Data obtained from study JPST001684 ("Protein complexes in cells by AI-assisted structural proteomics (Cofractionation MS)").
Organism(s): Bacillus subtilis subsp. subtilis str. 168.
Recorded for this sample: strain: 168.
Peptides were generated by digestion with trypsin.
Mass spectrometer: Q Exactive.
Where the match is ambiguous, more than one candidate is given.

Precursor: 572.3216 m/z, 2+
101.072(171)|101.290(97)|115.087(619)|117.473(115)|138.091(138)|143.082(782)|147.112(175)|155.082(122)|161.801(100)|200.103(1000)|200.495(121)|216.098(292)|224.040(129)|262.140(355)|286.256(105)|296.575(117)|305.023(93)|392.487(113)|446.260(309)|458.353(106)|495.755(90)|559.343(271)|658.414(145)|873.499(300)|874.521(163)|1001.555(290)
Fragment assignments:
* 200.103 = b3
* 143.082 = b2
* 115.087 = a2
* 262.140 = y2
* 446.260 = y4
* 873.499 = y8
* 216.098 = SQ internal
* 1001.555 = y10
* 559.343 = y5
* 147.112 = y1
* 101.072 = imm Q
* 658.414 = y6
Proposed peptide: AAGASQVIAIDK
Confidence: confident
Modified residues: none; Monoisotopic mass: 1142.6295 Da; Intensity explained: 75%; Protein match: L-threonine 3-dehydrogenase (tdh, O31776); Residues: 190-201; Species: Bacillus subtilis; Measured neutral mass: 1142.629 Da